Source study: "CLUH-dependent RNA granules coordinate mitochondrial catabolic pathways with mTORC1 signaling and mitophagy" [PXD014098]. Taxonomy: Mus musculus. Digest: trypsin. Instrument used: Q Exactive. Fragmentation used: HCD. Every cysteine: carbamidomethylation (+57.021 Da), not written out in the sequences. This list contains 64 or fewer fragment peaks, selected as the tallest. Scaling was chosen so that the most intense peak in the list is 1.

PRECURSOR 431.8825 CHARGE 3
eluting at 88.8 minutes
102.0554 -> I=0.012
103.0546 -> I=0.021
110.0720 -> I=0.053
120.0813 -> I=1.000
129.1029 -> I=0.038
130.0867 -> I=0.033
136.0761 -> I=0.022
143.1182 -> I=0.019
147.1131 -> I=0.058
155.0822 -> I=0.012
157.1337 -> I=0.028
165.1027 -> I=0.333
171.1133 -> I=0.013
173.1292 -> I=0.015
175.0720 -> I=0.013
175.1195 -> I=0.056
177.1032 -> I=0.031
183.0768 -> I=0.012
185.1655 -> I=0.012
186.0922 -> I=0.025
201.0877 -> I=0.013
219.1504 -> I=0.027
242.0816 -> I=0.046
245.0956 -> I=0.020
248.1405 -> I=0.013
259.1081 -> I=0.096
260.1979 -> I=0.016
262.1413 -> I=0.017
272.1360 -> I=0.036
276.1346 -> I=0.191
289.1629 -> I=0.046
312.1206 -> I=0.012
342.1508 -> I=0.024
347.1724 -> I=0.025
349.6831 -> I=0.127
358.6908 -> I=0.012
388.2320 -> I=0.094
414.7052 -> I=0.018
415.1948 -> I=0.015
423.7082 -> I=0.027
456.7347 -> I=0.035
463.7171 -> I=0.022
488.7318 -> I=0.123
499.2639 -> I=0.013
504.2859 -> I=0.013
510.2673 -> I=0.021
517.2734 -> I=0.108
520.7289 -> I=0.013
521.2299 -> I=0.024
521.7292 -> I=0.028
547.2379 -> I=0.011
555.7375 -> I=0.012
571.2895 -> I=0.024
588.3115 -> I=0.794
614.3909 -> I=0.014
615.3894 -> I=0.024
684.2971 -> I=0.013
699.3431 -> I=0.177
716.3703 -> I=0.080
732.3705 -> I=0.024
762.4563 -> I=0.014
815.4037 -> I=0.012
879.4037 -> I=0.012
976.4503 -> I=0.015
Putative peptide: LGFPM[Oxidation]YAHVDK
Reliability: 0.99
Precursor error: +2.6 ppm | Explained intensity: 34% | Bond coverage: 6 of 10 | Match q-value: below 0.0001 | Source protein: Glycine N-acyltransferase-like protein Keg1 (Keg1, Q9DCY0) | Organism: Mus musculus | Measured neutral mass: 1292.626 Da | Order not shown by the fragments: L1-G2, Y6-V9
Ion assignments: y1 (147.1131), y2 (262.1413), y6 (732.3705), y7 (879.4037), y8 (976.4503), y8^2+ (488.7318), b2 (171.1133), y1-H2O (129.1029), y1-NH3 (130.0867), y7-CH4SO (815.4037), y8-CH4SO^2+ (456.7347), a2 (143.1182), H immonium (110.0720), F immonium (120.0813), Y immonium (136.0761)